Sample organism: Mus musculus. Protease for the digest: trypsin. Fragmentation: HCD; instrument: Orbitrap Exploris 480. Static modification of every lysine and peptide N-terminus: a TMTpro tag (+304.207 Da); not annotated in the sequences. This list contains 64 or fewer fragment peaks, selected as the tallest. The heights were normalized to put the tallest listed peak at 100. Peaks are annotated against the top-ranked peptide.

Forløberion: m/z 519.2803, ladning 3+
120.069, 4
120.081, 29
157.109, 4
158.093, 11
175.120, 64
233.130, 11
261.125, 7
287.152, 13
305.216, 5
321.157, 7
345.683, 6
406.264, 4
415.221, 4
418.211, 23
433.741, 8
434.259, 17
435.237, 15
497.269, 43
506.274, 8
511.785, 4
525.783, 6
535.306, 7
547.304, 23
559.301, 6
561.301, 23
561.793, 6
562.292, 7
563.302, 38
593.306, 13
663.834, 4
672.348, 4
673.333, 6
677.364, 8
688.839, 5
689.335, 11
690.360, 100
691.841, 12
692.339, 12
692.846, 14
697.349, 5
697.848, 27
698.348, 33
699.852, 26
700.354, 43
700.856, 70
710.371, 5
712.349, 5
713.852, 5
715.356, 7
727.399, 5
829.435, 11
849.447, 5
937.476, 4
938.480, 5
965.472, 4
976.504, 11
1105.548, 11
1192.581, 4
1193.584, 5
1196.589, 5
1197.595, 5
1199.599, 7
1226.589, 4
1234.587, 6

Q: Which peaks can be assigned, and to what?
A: y1 +R = 175.12, y3 +PY = 435.24, y4 +A = 506.27, y5 +S = 593.31, y6 +P = 690.36, y6^2 = 345.68, y8^2 +FR = 497.27, y9^2 +E = 561.79, b1 +E = 434.26, b2 +E = 563.30, b3 +F = 710.37, b4^2 +R = 433.74, b6^2 +PS = 525.78, b7^2 +A = 561.30, y1-H2O = 157.11, y1-NH3 = 158.09, y2-NH3 = 321.16, y3-NH3 = 418.21, y6-H2O = 672.35, y6-NH3 = 673.33, y7-NH3 = 829.44, y7-NH3^2 = 415.22, y8-NH3 = 976.50, y9-NH3 = 1105.55, b4-NH3 = 849.45, a1 = 406.26, a2 = 535.31, int. PY-CO = 233.13, int. PY = 261.13, F immonium = 120.08, tag ion = 305.22, y9^2 M+1 = 562.29

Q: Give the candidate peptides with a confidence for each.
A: EEFRPSAPYR [0.99]